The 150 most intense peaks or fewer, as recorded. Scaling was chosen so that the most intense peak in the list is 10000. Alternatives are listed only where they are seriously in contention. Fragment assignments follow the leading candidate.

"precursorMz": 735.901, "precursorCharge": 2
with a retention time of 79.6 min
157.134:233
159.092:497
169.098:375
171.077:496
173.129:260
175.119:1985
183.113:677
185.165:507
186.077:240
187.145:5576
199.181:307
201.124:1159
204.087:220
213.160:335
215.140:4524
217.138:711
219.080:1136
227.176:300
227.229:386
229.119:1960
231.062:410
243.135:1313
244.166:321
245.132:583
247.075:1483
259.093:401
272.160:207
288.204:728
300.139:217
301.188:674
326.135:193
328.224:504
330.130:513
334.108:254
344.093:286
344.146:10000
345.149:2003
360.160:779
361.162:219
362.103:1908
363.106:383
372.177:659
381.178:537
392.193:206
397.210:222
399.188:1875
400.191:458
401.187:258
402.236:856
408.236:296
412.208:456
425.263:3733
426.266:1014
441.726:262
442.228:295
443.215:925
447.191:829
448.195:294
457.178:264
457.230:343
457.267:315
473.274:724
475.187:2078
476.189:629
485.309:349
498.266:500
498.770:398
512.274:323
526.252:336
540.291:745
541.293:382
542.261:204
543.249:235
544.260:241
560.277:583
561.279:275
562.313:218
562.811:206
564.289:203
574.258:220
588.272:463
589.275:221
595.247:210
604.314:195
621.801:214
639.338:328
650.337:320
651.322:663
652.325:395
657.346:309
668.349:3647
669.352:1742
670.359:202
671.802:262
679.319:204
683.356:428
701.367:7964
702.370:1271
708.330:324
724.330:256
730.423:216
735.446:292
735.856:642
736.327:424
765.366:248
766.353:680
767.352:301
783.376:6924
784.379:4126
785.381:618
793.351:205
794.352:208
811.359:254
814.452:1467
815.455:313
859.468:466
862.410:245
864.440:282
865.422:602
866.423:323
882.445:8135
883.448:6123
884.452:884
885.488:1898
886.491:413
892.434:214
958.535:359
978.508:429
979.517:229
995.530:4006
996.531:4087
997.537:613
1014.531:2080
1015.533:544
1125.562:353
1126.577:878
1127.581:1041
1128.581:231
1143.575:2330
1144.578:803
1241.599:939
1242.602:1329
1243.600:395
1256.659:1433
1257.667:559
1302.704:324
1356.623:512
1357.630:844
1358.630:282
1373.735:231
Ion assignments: 244.17 (y2) | 301.19 (y3) | 402.24 (y4) | 473.27 (y5) | 604.31 (y6) | 701.37 (y7) | 814.45 (y8) | 885.49 (y9) | 1014.53 (y10) | 1143.58 (y11) | 1256.66 (y12) | 215.14 (b2) | 328.22 (b3) | 457.27 (b4) | 657.35 (b6) | 683.36 (y7-18) | 1125.56 (y11-18) | 639.34 (b6-18) | 187.15 (a2) | 300.14 (internal PMA) | 330.13 (internal EEA) | 372.18 (internal IEE) | 401.19 (internal PMAT) | 443.22 (internal IEEA) | 702.37 (y7 iso1) | 815.46 (y8 iso1) | 886.49 (y9 iso1) | 1015.53 (y10 iso1) | 1144.58 (y11 iso1) | 1257.67 (y12 iso1)
Match: TIIEEAIPMATGPK
Est. probability: 99%
Modifications: none; Calculated mass: 1469.7800 Da; Cleavages seen: 11 of 13; Measured neutral mass: 1469.787 Da

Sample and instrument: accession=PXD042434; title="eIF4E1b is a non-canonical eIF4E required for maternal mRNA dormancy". Sample species: Danio rerio. Proteins were cut into peptides with trypsin. Peptide fragmentation: HCD.